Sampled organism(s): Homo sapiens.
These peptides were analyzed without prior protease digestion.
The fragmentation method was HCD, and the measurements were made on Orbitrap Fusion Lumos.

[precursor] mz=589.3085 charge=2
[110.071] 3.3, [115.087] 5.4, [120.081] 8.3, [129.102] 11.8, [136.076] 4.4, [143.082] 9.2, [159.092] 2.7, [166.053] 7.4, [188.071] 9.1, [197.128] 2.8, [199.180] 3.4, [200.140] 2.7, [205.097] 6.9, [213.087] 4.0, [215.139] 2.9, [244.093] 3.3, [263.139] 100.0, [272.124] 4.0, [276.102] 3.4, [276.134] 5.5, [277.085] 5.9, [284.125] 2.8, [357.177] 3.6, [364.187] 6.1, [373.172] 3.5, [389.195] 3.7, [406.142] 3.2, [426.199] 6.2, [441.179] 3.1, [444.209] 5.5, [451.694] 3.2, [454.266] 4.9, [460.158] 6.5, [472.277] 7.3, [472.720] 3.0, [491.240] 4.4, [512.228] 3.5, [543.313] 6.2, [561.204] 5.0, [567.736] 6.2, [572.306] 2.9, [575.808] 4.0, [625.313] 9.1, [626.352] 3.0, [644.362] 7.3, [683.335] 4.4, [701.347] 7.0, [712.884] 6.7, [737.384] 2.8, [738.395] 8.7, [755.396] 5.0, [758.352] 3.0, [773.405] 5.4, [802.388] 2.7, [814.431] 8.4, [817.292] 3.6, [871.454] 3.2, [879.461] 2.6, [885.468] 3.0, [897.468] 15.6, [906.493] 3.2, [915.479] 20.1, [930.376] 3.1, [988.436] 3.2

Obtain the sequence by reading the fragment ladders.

Precursor m/z = 589.3085, charge = 2+, neutral mass = 1176.602 Da.

y fragments, read from the C-terminus, starting with one water and one proton (19.018):
y2 263.139: +244.121 = a gap that may be F + P, or L/I + M (this step gives no order)
y3 364.187: +101.048 = T
y? 906.493: +542.306 = a gap, left open
Between the last y ion and the whole peptide (MH+): 271.12 = a gap that may be D + R (this step gives no order)

b series read N-terminus first; origin at a proton (1.007):
b2 143.082: +142.075 = perhaps A + A
b3 272.124: +129.042 = E
b4 373.172: +101.048 = T
b5 444.209: +71.037 = A
b6 572.306: +128.097 = K
b7 701.347: +129.041 = E
b8 814.431: +113.084 = L/I
b9 915.479: +101.048 = T
Delta (MH+ - H2O - last b): 244.12 = a gap that may be F + P, or L/I + M (this step gives no order)

Sequence with mass gaps: [gap 142.075]ETAKELT[gap 244.121]. Any L could be I.

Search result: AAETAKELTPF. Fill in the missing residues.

142.075 Da is AA, whose residues add up to 142.074.
244.121 Da is PF, whose residues add up to 244.121.
Whole peptide: calculated 1176.603 Da, measured 1176.602.

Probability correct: 0.99
Annotation:
263.139  y2+
364.187  y3+
906.493  y8+
143.082  b2+
272.124  b3+
373.172  b4+
444.209  b5+
572.306  b6+
701.347  b7+
814.431  b8+
915.479  b9+
426.199  b5-H2O+
683.335  b7-H2O+
897.468  b9-H2O+
115.087  a2+
197.128  LT-H2O internal
200.140  AK internal
215.139  LT internal
472.277  KELT internal
120.081  immonium F